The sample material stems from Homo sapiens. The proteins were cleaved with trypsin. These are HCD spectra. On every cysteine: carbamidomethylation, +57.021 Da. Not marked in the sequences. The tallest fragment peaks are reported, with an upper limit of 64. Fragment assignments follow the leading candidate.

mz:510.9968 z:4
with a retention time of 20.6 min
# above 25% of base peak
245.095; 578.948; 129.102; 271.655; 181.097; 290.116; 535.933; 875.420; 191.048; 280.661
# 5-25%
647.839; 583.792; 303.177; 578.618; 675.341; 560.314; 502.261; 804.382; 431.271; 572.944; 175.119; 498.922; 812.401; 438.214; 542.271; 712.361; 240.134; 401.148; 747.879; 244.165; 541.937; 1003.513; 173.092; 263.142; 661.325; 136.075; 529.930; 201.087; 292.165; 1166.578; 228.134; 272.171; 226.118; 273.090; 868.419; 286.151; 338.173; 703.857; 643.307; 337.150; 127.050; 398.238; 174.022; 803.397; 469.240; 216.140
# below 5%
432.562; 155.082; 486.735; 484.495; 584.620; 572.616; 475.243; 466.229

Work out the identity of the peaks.
y1 175.119 | y2 303.177 | y3 431.271 | y3^2 216.140 | y4 560.314 | y4^2 280.661 | y5 675.341 | y5^2 338.173 | y6 804.382 | y7 875.420 | y7^2 438.214 | y8 1003.513 | y8^2 502.261 | y9 1166.578 | y9^2 583.792 | y10^2 647.839 | y11^2 712.361 | y11^3 475.243 | y12^2 747.879 | y12^3 498.922 | y13^2 812.401 | y13^3 541.937 | y14^3 584.620 | b1 191.048 | b2 290.116 | y2-NH3 286.151 | y4-H2O^2 271.655 | y13-H2O^2 803.397 | b2-CH4SO 226.118 | b3-NH3 401.148 | int. EA-CO 173.092 | int. EA 201.087 | int. VQ 228.134 | int. KY 292.165 | Imm-Y 136.075 | y13^3 isotope 542.271

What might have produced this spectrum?
[Carbamyl]-M[Oxidation]VQEAEKYKAEDEKQR
Estimated probability: 99%

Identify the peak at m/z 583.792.
Ion: y9^2. m/z: 583.792. Corresponds to the last 9 residues (YKAEDEKQR), charge 2+.

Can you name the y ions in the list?
y1, y2, y3, y4, y5, y6, y7, y8, y9, y10, y11, y12, y13 and y14.